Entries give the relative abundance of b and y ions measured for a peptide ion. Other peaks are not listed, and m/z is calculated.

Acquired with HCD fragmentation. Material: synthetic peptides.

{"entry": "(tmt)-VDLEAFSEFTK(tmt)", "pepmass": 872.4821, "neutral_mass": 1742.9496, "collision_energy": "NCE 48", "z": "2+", "masses": [329.239, 376.276, 444.266, 477.323, 557.350, 624.392, 686.392, 753.434, 757.429, 840.466, 904.498, 987.535, 991.530, 1120.572], "heights": [220, 260, 999, 100, 180, 60, 330, 20, 130, 20, 40, 10, 20, 10], "assignment": ["b1", "y1", "b2", "y2", "b3", "y3", "b4", "y4", "b5", "y5", "b6", "y6", "b7", "b8"]}

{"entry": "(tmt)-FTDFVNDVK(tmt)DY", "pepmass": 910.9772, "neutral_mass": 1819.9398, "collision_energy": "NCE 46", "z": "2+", "masses": [377.239, 478.286, 593.313, 654.366, 740.382, 753.434, 839.450, 868.461, 953.493, 982.504, 1068.520, 1081.573, 1167.588], "heights": [220, 100, 999, 90, 230, 80, 70, 20, 40, 30, 170, 20, 20], "assignment": ["b1", "b2", "b3", "y3", "b4", "y4", "b5", "y5", "b6", "y6", "b7", "y7", "b8"]}

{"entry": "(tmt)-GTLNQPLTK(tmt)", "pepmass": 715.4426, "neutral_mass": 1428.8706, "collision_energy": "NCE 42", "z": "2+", "masses": [287.192, 376.276, 388.239, 477.323, 501.323, 590.407, 615.366, 687.460, 743.425, 815.519, 840.478, 929.562, 953.562, 1042.646, 1054.609], "heights": [320, 729, 689, 599, 430, 120, 769, 999, 689, 50, 60, 70, 80, 30, 30], "assignment": ["b1", "y1", "b2", "y2", "b3", "y3", "b4", "y4", "b5", "y5", "b6", "y6", "b7", "y7", "b8"]}

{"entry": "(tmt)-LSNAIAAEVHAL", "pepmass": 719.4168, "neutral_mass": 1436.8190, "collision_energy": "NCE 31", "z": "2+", "masses": [203.139, 340.198, 343.254, 430.286, 439.266, 544.329, 568.309, 615.366, 618.351, 639.346, 653.869, 728.450, 799.488, 870.525, 999.567, 1095.579, 1098.636], "heights": [20, 619, 70, 30, 140, 30, 20, 120, 999, 20, 689, 250, 180, 150, 519, 10, 619], "assignment": ["y2", "y3", "b1", "b2", "y4", "b3", "y5", "b4", "b10 2+", "y6", "b11 2+", "b5", "b6", "b7", "b8", "y11", "b9"]}

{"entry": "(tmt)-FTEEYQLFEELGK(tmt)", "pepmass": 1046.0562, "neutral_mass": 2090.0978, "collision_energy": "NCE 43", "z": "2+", "masses": [376.276, 377.239, 433.297, 478.286, 546.381, 607.329, 675.424, 736.371, 804.466, 899.435, 951.535, 1027.493, 1064.619, 1140.578, 1287.646, 1416.688], "heights": [410, 629, 599, 330, 400, 609, 210, 999, 150, 430, 160, 539, 90, 170, 50, 40], "assignment": ["y1", "b1", "y2", "b2", "y3", "b3", "y4", "b4", "y5", "b5", "y6", "b6", "y7", "b7", "b8", "b9"]}

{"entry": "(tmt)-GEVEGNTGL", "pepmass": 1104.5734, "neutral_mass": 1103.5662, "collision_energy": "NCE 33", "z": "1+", "masses": [287.192, 290.171, 416.234, 515.303, 590.278, 644.345, 689.346, 701.367, 815.410, 916.457, 973.479], "heights": [150, 20, 999, 679, 10, 929, 10, 340, 569, 260, 170], "assignment": ["b1", "y3", "b2", "b3", "y6", "b4", "y7", "b5", "b6", "b7", "b8"]}

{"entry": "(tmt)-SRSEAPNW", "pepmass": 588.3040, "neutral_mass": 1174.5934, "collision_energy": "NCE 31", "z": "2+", "masses": [205.097, 319.140, 345.193, 380.711, 416.193, 429.238, 486.259, 689.378, 760.415, 971.511], "heights": [340, 120, 629, 220, 509, 410, 999, 350, 490, 410], "assignment": ["y1", "y2", "b4 2+", "b5 2+", "y3", "b6 2+", "b7 2+", "b4", "b5", "b7"]}